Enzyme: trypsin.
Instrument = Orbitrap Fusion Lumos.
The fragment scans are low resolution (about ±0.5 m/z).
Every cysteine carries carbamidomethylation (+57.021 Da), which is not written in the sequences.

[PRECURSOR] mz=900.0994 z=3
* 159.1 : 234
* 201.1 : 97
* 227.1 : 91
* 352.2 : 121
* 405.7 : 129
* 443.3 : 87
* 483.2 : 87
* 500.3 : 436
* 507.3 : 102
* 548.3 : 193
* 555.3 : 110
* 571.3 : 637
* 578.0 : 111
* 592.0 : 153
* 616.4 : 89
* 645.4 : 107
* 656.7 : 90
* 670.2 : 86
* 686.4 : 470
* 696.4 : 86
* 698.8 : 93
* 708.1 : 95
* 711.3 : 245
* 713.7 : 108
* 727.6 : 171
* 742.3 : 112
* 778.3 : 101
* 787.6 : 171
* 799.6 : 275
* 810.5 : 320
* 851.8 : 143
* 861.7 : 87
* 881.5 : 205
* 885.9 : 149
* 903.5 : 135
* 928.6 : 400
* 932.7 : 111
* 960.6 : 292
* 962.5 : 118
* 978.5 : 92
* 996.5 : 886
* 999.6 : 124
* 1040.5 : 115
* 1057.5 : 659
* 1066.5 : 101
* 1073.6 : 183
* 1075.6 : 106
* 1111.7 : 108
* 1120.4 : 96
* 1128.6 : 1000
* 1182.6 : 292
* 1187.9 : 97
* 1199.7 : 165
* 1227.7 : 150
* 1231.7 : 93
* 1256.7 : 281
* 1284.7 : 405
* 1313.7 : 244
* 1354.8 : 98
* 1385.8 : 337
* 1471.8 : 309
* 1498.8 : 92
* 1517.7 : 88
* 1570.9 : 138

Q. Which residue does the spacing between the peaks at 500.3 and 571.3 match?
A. Between the peaks lies a gap of 71.0, matching alanine (A), for which the residue mass is 71.0.

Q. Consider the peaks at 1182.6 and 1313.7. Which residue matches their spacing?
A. The peaks are 131.1 apart, matching methionine (M) with residue mass 131.0.

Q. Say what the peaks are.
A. 500.3 (y4) | 571.3 (y5) | 686.4 (y6) | 799.6 (y7) | 928.6 (y8) | 1057.5 (y9) | 1128.6 (y10) | 1227.7 (y11) | 1284.7 (y12) | 1385.8 (y13) | 352.2 (b3) | 548.3 (b5) | 711.3 (b6) | 810.5 (b7) | 881.5 (b8) | 996.5 (b9) | 1182.6 (b10) | 592.0 (b10^2) | 1313.7 (b11) | 708.1 (b12^2) | 1471.8 (b13) | 1570.9 (b14) | 885.9 (b16^2) | 1498.8 (y14-18) | 978.5 (b9-18) | 727.6 (b13-18^2) | 159.1 (imm(W))

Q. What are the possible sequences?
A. HDVPVYVADWMTGVAEEIDAPVER
Probability correct: 0.99
Other candidates: nothing close

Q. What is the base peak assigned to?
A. m/z 1128.6 is y10: the last 10 residues (AEEIDAPVER), charge 1+.